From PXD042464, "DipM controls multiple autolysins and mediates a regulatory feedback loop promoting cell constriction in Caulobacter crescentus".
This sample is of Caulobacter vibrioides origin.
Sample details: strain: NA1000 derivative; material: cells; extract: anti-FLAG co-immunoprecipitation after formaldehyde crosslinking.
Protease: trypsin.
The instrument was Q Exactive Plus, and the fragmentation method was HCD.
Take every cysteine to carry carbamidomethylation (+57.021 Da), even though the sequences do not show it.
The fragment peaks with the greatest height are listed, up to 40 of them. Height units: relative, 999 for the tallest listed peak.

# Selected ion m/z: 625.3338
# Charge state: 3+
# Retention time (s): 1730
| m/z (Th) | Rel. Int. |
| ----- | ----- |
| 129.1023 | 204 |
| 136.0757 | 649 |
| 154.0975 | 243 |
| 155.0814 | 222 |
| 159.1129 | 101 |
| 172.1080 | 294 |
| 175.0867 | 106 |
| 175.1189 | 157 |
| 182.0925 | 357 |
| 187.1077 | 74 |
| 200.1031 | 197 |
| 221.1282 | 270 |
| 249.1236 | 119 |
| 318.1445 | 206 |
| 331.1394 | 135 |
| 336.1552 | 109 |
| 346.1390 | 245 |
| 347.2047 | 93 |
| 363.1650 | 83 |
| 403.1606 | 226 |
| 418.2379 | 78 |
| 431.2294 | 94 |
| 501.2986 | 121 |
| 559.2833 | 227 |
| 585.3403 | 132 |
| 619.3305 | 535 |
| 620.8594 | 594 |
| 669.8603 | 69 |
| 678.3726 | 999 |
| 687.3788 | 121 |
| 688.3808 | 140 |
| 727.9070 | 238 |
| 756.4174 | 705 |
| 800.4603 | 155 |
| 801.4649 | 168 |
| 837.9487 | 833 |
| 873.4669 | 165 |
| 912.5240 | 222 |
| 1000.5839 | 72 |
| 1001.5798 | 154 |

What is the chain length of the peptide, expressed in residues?
The peptide has 18 residues.

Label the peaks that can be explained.
Imm-Y 136.0757, internal PG 155.0814, internal VS-CO 159.1129, a2 172.1080, y1 175.1189, b2-H2O 182.0925, internal VS 187.1077, b2 200.1031, b3-NH3 346.1390, b3 363.1650, b4-NH3 403.1606, y4 418.2379, y11 2+ 585.3403, precursor-H2O 3+ 619.3305, y12 2+ 620.8594, y13-NH3 2+ 669.8603, y13 2+ 678.3726, y14 2+ 727.9070, y15 2+ 756.4174, y16 2+ 837.9487, y17 2+ 873.4669, y9 912.5240

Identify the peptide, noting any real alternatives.
- QAYGVDATRPGQLVVSGR (secure, 99%)

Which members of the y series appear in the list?
y1, y4, y9, y11, y12, y13, y14, y15, y16 and y17.

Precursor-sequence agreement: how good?
With a calculated m/z of 625.3341, the error comes to -0.6 ppm.

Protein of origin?
Stalk cross-band protein StpC (stpC, A0A0H3CAU4), residues 114 to 131.

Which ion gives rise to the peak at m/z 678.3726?
The signal at m/z 678.3726 corresponds to y13 2+, namely the last 13 residues (DATRPGQLVVSGR), charge 2+.